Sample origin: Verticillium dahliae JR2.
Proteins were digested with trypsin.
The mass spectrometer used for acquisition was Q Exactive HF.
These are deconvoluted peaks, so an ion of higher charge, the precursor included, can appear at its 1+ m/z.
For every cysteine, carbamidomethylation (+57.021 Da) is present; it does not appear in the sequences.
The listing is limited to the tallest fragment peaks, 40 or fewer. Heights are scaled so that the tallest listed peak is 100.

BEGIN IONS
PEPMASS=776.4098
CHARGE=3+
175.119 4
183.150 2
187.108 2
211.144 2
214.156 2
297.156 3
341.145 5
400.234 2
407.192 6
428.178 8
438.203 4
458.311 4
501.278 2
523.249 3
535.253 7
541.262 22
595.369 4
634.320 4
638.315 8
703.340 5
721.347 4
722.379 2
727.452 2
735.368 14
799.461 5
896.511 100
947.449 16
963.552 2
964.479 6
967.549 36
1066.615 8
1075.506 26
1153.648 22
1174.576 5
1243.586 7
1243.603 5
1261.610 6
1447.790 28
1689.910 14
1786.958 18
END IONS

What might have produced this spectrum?
LPSQDPPPDQVSVAPGFHAVLR - 98%

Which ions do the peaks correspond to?
175.119 y1, 183.150 a2, 187.108 VS internal, 211.144 b2, 341.145 QDP internal, 400.234 y7²⁺, 407.192 DPPP internal, 428.178 PSQD internal, 458.311 y4, 523.249 b5-H2O, 535.253 PPPDQ internal, 541.262 b5, 595.369 y5, 634.320 PPPDQV internal, 638.315 b6, 735.368 b7, 799.461 y7, 896.511 y8, 947.449 b9, 967.549 y9, 1066.615 y10, 1075.506 b10, 1153.648 y11, 1174.576 b11, 1243.603 b12-H2O, 1261.610 b12, 1689.910 y16, 1786.958 y17

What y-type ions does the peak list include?
y1, y4, y5, y7, y8, y9, y10, y11, y16 and y17.